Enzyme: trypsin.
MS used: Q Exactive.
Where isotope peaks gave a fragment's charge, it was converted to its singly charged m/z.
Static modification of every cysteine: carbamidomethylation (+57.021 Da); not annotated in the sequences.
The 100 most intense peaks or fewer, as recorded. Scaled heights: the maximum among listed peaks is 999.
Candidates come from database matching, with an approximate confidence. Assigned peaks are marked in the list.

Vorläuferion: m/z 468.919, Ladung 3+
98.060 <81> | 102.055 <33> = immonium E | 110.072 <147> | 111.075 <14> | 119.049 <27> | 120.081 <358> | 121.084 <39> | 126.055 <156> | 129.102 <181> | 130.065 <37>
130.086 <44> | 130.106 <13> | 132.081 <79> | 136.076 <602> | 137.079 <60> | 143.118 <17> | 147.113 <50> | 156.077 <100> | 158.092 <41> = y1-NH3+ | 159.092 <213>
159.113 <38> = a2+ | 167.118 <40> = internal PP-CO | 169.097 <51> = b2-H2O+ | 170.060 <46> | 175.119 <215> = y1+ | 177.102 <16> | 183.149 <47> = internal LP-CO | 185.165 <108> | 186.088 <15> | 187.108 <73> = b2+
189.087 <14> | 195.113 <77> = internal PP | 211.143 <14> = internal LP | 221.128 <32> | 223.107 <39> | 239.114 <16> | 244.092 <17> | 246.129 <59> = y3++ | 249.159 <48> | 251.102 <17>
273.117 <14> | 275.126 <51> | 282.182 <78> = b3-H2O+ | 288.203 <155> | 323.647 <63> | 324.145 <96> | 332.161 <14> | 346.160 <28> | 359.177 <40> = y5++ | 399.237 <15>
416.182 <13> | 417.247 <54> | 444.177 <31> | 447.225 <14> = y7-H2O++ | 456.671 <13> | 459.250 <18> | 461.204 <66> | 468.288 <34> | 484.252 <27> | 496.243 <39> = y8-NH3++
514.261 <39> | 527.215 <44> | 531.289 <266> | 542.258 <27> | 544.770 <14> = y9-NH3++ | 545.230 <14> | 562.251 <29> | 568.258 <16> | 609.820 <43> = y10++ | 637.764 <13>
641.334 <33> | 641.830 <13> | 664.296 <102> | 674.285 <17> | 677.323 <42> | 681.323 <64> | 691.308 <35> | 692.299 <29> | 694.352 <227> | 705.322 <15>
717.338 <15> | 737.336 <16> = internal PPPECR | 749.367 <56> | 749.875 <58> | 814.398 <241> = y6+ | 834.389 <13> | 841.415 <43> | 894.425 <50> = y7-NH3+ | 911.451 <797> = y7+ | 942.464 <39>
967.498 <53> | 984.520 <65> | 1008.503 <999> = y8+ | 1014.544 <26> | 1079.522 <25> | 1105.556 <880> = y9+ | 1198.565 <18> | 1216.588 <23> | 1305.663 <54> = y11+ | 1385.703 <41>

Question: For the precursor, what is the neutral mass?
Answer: The expression (m/z − 1.00728) × 3 evaluates to 1403.735 Da.

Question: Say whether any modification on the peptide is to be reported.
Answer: No modifications to list.

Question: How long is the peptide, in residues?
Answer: The peptide has 12 residues.

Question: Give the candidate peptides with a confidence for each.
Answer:
#1 VSLPPPPPECRR [99%]

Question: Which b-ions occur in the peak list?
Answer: b2.